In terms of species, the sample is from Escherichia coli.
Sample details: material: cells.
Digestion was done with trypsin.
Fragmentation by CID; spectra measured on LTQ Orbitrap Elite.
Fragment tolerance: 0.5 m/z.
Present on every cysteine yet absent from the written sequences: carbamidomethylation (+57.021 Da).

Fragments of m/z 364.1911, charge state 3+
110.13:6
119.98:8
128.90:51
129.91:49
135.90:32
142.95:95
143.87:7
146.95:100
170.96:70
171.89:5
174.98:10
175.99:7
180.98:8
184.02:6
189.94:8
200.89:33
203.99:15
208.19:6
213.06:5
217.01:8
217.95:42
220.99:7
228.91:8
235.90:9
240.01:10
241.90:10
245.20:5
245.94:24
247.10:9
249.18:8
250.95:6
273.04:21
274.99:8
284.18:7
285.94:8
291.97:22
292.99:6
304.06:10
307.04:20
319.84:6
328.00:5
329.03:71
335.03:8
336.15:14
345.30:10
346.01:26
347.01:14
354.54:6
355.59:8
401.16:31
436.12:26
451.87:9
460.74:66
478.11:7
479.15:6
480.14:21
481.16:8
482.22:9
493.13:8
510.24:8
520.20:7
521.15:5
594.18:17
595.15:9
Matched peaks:
174.98 y1
304.06 y2
401.16 y3
460.74 y7++
510.24 y8++
170.96 b2
142.95 a2
119.98 imm(F)
Interpretation: AVEKFDPER
Confidence in the match: 95%
Monoisotopic mass: 1089.5455 Da; Error: +5.5 ppm; Backbone bonds with an ion: 5 of 8; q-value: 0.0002; From protein: RNA polymerase sigma factor RpoS (rpoS, P13445); Residues: 130-138